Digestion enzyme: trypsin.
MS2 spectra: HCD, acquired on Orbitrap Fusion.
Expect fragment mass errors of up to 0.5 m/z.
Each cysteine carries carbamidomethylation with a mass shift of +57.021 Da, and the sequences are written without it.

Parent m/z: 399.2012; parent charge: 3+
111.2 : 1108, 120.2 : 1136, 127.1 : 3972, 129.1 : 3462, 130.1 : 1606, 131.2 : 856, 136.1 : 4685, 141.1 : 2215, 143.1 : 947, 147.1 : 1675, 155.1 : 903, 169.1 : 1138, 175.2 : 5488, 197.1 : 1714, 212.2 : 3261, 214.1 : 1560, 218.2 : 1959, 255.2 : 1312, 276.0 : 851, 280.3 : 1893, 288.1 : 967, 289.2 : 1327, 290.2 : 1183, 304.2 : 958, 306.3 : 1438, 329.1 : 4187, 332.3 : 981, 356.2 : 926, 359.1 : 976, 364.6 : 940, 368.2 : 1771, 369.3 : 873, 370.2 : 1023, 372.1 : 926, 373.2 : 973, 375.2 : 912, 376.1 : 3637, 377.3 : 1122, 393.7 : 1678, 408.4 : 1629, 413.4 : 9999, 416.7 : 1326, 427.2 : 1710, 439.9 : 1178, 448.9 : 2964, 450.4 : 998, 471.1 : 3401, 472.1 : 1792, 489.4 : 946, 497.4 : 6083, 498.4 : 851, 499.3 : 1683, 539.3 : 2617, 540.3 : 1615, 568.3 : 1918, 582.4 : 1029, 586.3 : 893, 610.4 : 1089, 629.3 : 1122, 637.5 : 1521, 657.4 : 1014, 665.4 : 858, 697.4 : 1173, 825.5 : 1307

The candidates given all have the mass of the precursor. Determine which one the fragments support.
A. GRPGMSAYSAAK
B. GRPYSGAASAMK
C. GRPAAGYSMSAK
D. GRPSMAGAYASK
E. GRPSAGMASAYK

The answer is GRPGMSAYSAAK, option A. The matched b and y ions number 14 for A, 5 for B, 6 for C, 6 for D and 7 for E.

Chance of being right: 99%
Assigned peaks: 147.1 -> y1 +K, 218.2 -> y2 +A, 289.2 -> y3 +A, 376.1 -> y4 +S, 539.3 -> y5 +Y, 610.4 -> y6 +A, 697.4 -> y7 +S, 214.1 -> b2 +GR, 368.2 -> b4 +PG, 499.3 -> b5 +M, 586.3 -> b6 +S, 657.4 -> b7 +A, 329.1 -> b7++, 129.1 -> y1-H2O, 197.1 -> b2-NH3, 568.3 -> b6-H2O, 136.1 -> imm Y, 377.3 -> y4 13C